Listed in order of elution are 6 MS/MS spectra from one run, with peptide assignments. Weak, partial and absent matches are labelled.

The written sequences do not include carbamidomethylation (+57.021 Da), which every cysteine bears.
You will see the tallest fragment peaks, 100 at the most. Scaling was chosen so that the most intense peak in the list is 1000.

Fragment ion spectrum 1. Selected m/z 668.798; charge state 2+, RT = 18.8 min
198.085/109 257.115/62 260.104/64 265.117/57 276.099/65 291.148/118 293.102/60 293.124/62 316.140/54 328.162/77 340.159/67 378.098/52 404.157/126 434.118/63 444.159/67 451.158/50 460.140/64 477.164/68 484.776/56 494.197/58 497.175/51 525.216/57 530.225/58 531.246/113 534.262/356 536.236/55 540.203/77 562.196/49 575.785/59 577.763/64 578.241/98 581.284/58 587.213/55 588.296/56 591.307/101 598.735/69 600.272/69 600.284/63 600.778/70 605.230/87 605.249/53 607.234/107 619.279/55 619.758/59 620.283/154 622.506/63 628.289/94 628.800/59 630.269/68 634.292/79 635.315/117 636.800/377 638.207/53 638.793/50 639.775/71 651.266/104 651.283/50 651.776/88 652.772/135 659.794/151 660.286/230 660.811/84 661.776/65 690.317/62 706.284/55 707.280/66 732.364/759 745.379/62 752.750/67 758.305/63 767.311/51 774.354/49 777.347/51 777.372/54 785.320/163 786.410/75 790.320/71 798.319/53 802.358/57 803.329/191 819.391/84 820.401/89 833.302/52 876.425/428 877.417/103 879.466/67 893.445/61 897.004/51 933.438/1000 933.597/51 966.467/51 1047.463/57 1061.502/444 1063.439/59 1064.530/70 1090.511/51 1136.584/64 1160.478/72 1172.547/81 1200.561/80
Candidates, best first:
1. M[+15.9949]QQGGSPTPFDR, 99%
PTMs: oxidation on M1
Theoretical neutral mass: 1335.5877 Da
Taxon: Homo sapiens
Matched peaks: 534.262 = y4, 635.315 = y5, 732.364 = y6, 819.391 = y7, 876.425 = y8, 933.438 = y9, 1061.502 = y10, 531.246 = y10++, 276.099 = b2, 404.157 = b3, 605.230 = b6, 803.329 = b8, 1047.463 = b10, 802.358 = y7-NH3, 340.159 = b3-CH4SO, 444.159 = b4-NH3, 587.213 = b6-H2O, 785.320 = b8-H2O, 636.800 = prec-CH4SO++, 659.794 = prec-H2O++, 660.286 = prec-NH3++

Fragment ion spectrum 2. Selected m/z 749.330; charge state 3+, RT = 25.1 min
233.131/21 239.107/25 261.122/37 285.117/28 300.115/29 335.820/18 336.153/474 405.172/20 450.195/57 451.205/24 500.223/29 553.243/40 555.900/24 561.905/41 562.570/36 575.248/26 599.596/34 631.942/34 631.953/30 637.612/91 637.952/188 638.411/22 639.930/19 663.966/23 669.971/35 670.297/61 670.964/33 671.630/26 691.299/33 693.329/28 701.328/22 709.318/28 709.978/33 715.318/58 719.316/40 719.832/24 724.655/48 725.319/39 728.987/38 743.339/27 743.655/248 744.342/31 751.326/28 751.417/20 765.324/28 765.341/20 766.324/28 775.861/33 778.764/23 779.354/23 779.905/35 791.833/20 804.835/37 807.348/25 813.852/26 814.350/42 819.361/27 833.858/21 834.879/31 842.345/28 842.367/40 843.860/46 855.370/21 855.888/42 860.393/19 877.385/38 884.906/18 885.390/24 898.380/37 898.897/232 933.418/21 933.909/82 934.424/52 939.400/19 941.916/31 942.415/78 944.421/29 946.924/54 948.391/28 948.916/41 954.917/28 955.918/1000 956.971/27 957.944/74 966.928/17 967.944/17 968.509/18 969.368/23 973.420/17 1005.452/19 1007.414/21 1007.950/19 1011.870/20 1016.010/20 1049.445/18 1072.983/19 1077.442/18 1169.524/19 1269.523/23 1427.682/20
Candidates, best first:
1. TGSGGPGNHPHGPDASAEGLNPYG, 90%
PTMs: none
Theoretical neutral mass: 2244.9784 Da
Taxon: Homo sapiens
Matched peaks: 239.107 = y2, 336.153 = y3, 450.195 = y4, 1072.983 = y23++, 765.324 = b9, 500.223 = b11++, 670.297 = b15++, 813.852 = b18++, 842.367 = b19++, 898.897 = b20++, 955.918 = b21++, 285.117 = b4-H2O, 804.835 = b18-H2O++, 833.858 = b19-NH3++, 946.924 = b21-H2O++, 743.339 = prec-H2O+++, 743.655 = prec-NH3+++, 261.122 = int(PY), 814.350 = b18++ isotope

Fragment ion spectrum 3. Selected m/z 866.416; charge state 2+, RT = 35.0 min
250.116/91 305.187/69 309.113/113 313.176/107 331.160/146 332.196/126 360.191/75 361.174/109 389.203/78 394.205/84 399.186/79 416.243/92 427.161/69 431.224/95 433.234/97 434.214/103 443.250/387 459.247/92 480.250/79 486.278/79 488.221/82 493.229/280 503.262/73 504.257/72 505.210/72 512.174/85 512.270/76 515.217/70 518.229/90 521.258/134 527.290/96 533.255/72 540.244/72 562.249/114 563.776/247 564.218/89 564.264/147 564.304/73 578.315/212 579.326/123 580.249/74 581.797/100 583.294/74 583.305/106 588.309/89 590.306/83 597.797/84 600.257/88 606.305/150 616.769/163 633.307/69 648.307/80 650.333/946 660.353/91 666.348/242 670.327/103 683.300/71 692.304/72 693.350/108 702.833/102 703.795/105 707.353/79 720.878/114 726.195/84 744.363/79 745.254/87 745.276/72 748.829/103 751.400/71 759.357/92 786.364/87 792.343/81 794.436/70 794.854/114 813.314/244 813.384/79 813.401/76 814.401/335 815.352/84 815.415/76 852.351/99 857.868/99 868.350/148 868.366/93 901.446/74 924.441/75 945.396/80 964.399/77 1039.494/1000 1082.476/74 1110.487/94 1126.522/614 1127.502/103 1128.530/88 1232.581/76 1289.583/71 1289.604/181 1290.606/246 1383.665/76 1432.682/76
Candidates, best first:
1. LTDLYSPEYPGPSHR, 85%
2. another sequence or form, 15%
PTMs: none
Theoretical neutral mass: 1730.8264 Da
Taxon: Homo sapiens
Matched peaks: 650.333 = y6, 813.401 = y7, 1039.494 = y9, 1126.522 = y10, 563.776 = y10++, 1289.583 = y11, 759.357 = y13++, 443.250 = b4, 606.305 = b5, 693.350 = b6, 633.307 = y6-NH3, 924.441 = y8-H2O, 588.309 = b5-H2O, 901.446 = b8-H2O, 578.315 = a5, 493.229 = int(TDLY)

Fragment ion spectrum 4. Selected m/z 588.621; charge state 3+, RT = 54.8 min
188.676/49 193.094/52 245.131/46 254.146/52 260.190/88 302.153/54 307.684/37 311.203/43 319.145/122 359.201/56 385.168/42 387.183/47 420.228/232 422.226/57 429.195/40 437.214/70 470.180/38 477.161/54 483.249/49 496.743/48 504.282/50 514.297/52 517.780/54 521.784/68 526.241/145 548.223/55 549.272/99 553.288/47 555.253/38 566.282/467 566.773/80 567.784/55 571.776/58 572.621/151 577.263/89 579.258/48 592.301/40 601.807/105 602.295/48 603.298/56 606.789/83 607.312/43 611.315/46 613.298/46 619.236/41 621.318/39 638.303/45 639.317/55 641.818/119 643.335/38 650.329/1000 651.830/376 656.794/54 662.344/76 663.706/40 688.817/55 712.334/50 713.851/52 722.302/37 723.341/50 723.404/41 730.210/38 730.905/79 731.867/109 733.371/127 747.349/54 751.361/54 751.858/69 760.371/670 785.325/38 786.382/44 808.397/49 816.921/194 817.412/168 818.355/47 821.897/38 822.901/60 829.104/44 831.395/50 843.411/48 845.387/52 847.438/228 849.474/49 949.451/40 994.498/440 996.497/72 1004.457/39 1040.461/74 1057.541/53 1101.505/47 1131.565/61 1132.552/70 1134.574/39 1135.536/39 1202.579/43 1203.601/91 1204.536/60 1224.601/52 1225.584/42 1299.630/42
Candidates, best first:
1. MLGYPAHFGQLECLK, 99%
PTMs: only the fixed ones
Theoretical neutral mass: 1762.8535 Da
Taxon: Homo sapiens
Matched peaks: 420.228 = y3, 549.272 = y4, 662.344 = y5, 847.438 = y7, 994.498 = y8, 1131.565 = y9, 566.282 = y9++, 1202.579 = y10, 601.807 = y10++, 1299.630 = y11, 650.329 = y11++, 731.867 = y12++, 760.371 = y13++, 816.921 = y14++, 245.131 = b2, 302.153 = b3, 641.818 = y11-NH3++, 723.341 = y12-NH3++, 751.361 = y13-H2O++, 751.858 = y13-NH3++, 808.397 = y14-NH3++, 638.303 = int(PAHFGQ)

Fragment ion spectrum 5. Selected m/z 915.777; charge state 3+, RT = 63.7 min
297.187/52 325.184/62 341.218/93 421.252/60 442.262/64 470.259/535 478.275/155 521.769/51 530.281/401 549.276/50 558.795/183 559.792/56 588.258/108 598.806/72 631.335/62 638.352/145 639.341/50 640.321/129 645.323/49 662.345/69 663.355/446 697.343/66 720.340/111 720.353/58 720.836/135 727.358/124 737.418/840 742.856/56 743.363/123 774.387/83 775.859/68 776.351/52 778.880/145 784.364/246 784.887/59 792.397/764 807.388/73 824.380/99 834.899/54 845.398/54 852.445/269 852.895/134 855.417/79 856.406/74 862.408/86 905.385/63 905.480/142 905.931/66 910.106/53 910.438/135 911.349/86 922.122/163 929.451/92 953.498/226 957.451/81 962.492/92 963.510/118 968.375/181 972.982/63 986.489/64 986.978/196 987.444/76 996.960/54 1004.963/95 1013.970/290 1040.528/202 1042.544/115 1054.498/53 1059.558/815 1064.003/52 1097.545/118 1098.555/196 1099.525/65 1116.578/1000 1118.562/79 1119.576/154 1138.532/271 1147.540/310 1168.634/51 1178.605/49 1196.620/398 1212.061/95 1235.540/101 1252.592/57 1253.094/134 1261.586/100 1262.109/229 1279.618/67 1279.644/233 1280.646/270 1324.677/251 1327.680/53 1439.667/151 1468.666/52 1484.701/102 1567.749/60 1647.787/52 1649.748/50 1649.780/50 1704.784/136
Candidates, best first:
1. LQVEPAVDT[-18.0106]SGVQCYGPGIEGQGVFR, 20%
2. LQVEPAVDTS[-18.0106]GVQCYGPGIEGQGVFR, 15%
3. another sequence or form, 65%
Same sequence; the site is what is uncertain.
Matched peaks for the leading candidate: 421.252 = y3, 478.275 = y4, 663.355 = y6, 792.397 = y7, 905.480 = y8, 962.492 = y9, 1059.558 = y10, 530.281 = y10++, 1116.578 = y11, 558.795 = y11++, 1279.644 = y12, 640.321 = y12++, 1439.667 = y13, 720.340 = y13++, 1567.749 = y14, 784.364 = y14++, 862.408 = y16++, 905.931 = y17++, 1004.963 = y19++, 1054.498 = y20++, 1138.532 = y22++, 1252.592 = y24++, 341.218 = b3, 470.259 = b4, 638.352 = b6, 737.418 = b7, 852.445 = b8, 1178.605 = b12, 774.387 = y7-H2O, 1042.544 = y10-NH3, 521.769 = y10-NH3++, 1098.555 = y11-H2O, 775.859 = y14-NH3++, 1649.780 = y15-NH3, 442.262 = a4, 910.106 = prec-NH3+++, 325.184 = int(GPGI), 720.836 = y13++ isotope, 910.438 = prec-NH3+++ isotope, 1253.094 = y24++ isotope, 1280.646 = y12 isotope

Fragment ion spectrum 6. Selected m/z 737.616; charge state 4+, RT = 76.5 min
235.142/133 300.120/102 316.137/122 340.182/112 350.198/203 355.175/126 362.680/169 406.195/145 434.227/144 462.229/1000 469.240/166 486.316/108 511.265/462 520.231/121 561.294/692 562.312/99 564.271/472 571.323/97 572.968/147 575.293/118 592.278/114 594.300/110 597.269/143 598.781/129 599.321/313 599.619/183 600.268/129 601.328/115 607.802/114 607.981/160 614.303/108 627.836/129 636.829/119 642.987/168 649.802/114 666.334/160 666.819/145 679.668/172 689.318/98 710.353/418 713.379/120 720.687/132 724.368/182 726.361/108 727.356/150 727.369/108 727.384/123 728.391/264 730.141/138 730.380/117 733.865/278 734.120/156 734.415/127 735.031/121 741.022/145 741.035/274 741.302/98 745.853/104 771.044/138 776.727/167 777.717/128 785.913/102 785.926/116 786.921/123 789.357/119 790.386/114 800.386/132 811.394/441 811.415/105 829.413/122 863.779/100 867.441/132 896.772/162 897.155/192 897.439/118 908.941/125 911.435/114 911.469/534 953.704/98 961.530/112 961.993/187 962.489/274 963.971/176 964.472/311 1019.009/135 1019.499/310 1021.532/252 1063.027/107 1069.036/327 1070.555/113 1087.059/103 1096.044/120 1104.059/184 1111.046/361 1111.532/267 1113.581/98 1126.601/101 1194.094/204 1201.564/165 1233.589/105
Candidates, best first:
1. MKPEIQPSDTSYLWHIPLSYVTEGR, 99%
PTMs: none
Theoretical neutral mass: 2946.4586 Da
Taxon: Homo sapiens
Matched peaks: 462.229 = y4, 561.294 = y5, 724.368 = y6, 362.680 = y6++, 811.394 = y7, 406.195 = y7++, 1021.532 = y9, 511.265 = y9++, 785.926 = y13++, 867.441 = y14++, 1019.009 = y17++, 679.668 = y17+++, 1111.046 = y19++, 741.035 = y19+++, 896.772 = y23+++, 599.321 = b5, 727.384 = b6, 911.469 = b8, 564.271 = b10++, 607.802 = b11++, 689.318 = b12++, 745.853 = b13++, 963.971 = b16++, 642.987 = b16+++, 1069.036 = b18++, 1194.094 = b20++, 829.413 = b21+++, 627.836 = y11-NH3++, 710.353 = b6-NH3, 598.781 = b11-H2O++, 1104.059 = b19-NH3++, 571.323 = a5, 300.120 = int(PSD), 340.182 = int(PEI), 964.472 = b16++ isotope

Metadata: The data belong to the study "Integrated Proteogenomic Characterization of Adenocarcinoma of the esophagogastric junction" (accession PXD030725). Source species: Homo sapiens. Conditions of this sample: material: esophagogastric junction tissue. The peptides come from proteins digested with trypsin. The instrument was autoflex.